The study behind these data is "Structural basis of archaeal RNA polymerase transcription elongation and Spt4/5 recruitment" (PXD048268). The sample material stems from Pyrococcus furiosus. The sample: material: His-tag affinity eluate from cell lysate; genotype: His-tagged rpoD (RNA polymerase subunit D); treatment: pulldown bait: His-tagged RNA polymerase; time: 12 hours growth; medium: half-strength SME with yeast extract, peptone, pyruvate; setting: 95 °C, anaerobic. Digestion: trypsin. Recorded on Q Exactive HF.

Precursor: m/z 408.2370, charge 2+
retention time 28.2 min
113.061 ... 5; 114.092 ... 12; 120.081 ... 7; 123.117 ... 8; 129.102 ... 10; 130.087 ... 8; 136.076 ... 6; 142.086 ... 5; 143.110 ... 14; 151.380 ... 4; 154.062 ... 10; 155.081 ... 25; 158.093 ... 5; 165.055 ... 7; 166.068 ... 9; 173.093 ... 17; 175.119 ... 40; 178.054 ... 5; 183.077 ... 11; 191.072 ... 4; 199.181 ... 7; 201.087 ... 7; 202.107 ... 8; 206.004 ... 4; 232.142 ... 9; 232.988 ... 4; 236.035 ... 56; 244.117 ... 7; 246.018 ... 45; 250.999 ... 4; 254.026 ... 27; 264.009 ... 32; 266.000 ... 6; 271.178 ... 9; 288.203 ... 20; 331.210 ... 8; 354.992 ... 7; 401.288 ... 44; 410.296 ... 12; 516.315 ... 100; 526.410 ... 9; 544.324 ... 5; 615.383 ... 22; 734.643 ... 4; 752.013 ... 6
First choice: EAVDLLR
Probability correct: 99%
Not ruled out: -
PTMs: none; Intensity explained: 41%; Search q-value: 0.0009; From protein: Ketoisovalerate oxidoreductase subunit VorA (vorA, Q51801); Position in protein: 280-286; Precursor neutral mass: 814.459 Da; Stretches of unproven order: E1-A2
Fragment annotation: 175.119: y1 +R; 288.203: y2 +L; 401.288: y3 +L; 516.315: y4 +D; 615.383: y5 +V; 201.087: b2 +EA; 158.093: y1-NH3; 271.178: y2-NH3; 183.077: b2-H2O; 173.093: a2